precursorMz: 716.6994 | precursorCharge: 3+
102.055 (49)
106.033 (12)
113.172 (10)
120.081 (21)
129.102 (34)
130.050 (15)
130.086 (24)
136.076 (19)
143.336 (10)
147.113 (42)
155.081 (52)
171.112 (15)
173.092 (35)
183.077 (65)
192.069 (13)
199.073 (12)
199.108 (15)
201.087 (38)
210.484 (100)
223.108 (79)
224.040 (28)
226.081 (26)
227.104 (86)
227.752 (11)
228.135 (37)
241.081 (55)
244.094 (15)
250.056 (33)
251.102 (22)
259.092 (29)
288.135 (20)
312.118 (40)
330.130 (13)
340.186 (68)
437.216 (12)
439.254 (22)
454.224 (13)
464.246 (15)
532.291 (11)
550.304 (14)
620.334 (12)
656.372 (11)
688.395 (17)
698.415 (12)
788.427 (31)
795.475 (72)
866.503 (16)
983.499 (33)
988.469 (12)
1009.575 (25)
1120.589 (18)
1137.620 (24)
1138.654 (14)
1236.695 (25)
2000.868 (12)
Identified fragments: 147.11 is y1 | 698.42 is y6 | 795.48 is y7 | 866.50 is y8 | 1009.58 is y9 | 1137.62 is y10 | 1236.70 is y11 | 788.43 is y14^2+ | 201.09 is b2 | 330.13 is b3 | 129.10 is y1-18 | 130.09 is y1-17 | 1120.59 is y10-17 | 183.08 is b2-18 | 312.12 is b3-18 | 102.06 is a1 | 173.09 is a2 | 340.19 is internal PEL | 437.22 is internal PHTT | 439.25 is internal PELV
Rank 1: EAEENPELVQE[Methyl]APHTTIVK (strong, 90%)
Modifications: methylation on E11
Monoisotopic mass: 2147.0746 Da
Precursor error: +0.8 ppm
Matched intensity: 42%
From protein: Probable glycine dehydrogenase (decarboxylating) subunit 2 (gcvPB, P54377)
Location: 450-468
Taxon: Bacillus subtilis
Observed mass: 2147.076 Da
Order not shown by the fragments: E1-A2, E4-N5, P6-L8, H14-V18

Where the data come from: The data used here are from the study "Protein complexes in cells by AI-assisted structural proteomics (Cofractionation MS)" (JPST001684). The material is from Bacillus subtilis subsp. subtilis str. 168. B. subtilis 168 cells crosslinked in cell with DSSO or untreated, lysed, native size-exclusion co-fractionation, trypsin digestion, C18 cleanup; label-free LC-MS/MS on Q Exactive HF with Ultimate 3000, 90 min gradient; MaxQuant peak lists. Sample conditions: strain: 168. Protease used: trypsin.